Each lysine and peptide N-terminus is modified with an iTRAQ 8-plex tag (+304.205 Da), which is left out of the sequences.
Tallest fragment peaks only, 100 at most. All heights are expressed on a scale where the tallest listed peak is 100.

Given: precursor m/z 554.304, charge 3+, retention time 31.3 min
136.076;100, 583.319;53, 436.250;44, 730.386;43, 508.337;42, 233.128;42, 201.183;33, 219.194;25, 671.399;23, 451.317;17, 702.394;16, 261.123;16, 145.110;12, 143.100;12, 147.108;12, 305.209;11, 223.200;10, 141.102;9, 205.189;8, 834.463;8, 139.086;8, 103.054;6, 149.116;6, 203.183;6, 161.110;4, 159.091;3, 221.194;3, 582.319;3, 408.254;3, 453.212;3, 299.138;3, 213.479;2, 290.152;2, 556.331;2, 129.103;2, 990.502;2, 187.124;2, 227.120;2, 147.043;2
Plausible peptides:
  MFFPYYGK - 0.99
Monoisotopic mass: 1659.8944 Da; Cleavages seen: 7 of 7; Protein's organism: Acanthochromis polyacanthus; Precursor neutral mass: 1659.890 Da; Residues whose order the peaks leave open: none
Peaks accounted for: y1 451.317 | y2 508.337 | y3 671.399 | y4 834.463 | b1 436.250 | b2 583.319 | b3 730.386 | b5 990.502 | a1 408.254 | a3 702.394 | int(PY-CO) 233.128 | int(PY) 261.123 | immonium Y 136.076 | intact tag 305.209

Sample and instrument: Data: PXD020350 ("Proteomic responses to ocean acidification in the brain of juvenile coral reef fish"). Material from Acanthochromis polyacanthus was analysed. Sample conditions: material: whole brain; time: juvenile, 5 weeks old; extract: protein, tryptic peptides, SCX fractionated; mixed channels: control and elevated CO2 (short-term, long-term, inter-generational) for sensitive and tolerant parental phenotypes. The protease here was trypsin. Spectra were acquired on Q Exactive HF.